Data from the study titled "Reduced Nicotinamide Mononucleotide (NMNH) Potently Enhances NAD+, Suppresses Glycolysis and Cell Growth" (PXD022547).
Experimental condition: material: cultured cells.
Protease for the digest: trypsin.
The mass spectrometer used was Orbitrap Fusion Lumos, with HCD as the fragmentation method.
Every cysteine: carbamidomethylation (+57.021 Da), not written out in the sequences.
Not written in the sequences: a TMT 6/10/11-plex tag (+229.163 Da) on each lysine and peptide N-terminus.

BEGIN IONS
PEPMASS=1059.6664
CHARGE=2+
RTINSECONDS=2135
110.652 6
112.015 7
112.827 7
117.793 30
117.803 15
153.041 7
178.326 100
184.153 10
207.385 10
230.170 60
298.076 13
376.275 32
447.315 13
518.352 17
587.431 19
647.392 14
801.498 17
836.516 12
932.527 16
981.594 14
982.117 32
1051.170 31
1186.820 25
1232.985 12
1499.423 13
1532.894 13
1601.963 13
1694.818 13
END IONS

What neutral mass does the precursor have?
2117.318 Da [(m/z − 1.00728) × 2].

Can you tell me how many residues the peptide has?
A total of 11 residues.

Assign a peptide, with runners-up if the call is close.
KIKEGVEEAAK - very high

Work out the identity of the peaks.
* 376.275 = y1
* 447.315 = y2
* 518.352 = y3
* 647.392 = y4
* 932.527 = y7
* 587.431 = b1
* 1186.820 = b4
* 836.516 = b9++
* 1051.170 = prec-NH3++
* 230.170 = whole tag